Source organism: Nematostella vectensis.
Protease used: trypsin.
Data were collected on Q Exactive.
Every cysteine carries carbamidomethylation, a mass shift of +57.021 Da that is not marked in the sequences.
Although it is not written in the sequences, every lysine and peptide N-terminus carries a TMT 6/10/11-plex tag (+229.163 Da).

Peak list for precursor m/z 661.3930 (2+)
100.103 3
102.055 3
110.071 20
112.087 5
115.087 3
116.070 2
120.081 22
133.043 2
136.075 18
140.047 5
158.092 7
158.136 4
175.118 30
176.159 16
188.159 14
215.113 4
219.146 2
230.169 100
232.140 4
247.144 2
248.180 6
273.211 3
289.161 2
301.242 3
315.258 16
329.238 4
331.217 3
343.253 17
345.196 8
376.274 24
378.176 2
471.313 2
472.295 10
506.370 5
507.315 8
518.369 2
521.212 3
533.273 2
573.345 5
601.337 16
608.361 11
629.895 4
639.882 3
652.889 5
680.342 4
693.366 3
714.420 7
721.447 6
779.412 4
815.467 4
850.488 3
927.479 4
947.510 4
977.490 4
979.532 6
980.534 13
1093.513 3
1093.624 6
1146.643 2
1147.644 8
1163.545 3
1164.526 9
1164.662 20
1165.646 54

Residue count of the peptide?
7 residues.

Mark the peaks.
376.274	y1 +K
507.315	y2 +M
608.361	y3 +T
721.447	y4 +I
850.488	y5 +E
979.532	y6 +E
343.253	b1 +I
472.295	b2 +E
601.337	b3 +E
714.420	b4 +I
815.467	b5 +T
315.258	a1
573.345	a3
102.055	Imm-E
230.169	tag ion

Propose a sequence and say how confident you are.
IEEITMK (almost certain)